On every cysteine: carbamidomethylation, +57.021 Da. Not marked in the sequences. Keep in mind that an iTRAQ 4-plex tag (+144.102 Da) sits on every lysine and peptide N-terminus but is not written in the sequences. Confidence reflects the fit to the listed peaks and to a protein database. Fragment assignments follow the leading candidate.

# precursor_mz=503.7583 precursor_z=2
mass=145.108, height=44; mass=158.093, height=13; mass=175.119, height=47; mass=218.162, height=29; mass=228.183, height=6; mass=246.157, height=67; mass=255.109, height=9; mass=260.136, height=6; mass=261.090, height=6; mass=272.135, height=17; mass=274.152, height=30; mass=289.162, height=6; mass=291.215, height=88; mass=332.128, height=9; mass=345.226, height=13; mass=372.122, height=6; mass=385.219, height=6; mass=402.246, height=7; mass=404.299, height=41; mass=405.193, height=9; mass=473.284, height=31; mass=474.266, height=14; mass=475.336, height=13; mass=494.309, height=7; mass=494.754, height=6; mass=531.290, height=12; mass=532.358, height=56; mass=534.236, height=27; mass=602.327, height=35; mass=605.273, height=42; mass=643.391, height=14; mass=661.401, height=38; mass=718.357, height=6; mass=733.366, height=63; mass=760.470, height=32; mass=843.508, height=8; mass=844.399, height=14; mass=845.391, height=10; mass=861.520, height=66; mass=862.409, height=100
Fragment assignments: y1 +R (175.119), y2 +N (289.162), y3 +L (402.246), y4 +A (473.284), y5 +E (602.327), y6 +M (733.366), b1 +E (274.152), b2 +M (405.193), b3 +E (534.236), b4 +A (605.273), b5 +L (718.357), y1-NH3 (158.093), y2-NH3 (272.135), y3-NH3 (385.219), a1 (246.157), prec-H2O 2+ (494.754), internal-MEA (332.128), tag ion (145.108)
Candidate peptides:
#1 EMEALNR (almost certain)
Mods: only the fixed ones
Calculated mass: 1005.5035 Da
Precursor neutral mass: 1005.502 Da

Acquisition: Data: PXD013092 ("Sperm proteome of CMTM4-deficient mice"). Taxon: Mus musculus. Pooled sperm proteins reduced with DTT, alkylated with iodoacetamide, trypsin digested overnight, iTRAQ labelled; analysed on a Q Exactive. Sample details: material: sperm; itraq mix: Cmtm4 knockout and wild type. Digestion was done with trypsin. The spectra were recorded on Q Exactive.